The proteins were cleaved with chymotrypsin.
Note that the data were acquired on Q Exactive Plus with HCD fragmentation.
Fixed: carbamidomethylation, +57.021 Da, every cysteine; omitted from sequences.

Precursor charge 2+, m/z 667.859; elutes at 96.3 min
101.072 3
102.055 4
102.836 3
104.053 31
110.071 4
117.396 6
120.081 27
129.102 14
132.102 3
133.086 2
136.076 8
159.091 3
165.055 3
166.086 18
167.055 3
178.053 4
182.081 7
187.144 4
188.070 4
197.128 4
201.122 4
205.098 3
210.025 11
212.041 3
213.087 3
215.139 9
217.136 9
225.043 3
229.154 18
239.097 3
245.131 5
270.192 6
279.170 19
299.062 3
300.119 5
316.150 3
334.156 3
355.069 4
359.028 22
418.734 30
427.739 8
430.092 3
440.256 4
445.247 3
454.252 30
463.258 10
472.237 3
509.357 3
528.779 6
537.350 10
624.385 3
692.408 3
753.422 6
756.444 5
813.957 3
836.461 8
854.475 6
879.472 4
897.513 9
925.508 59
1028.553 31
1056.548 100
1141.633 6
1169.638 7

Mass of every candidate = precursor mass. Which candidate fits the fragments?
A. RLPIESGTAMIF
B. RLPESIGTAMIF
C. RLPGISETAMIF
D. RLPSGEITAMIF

C (RLPGISETAMIF). Matched b and y ions: 11 for A, 11 for B, 13 for C and 11 for D.

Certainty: 99%
Peak identities: 166.086 (y(1)); 279.170 (y(2)); 270.192 (b(2)); 537.350 (b(5)); 624.385 (b(6)); 753.422 (b(7)); 854.475 (b(8)); 427.739 (b(8)^2); 925.508 (b(9)); 463.258 (b(9)^2); 1056.548 (b(10)); 528.779 (b(10)^2); 1169.638 (b(11)); 836.461 (b(8)-H2O); 418.734 (b(8)-H2O^2); 454.252 (b(9)-H2O^2); 509.357 (a(5)); 897.513 (a(9)); 1028.553 (a(10)); 1141.633 (a(11)); 201.122 (int(IS)); 217.136 (int(MI-CO)); 245.131 (int(MI)); 102.055 (imm(E)); 104.053 (imm(M)); 120.081 (imm(F))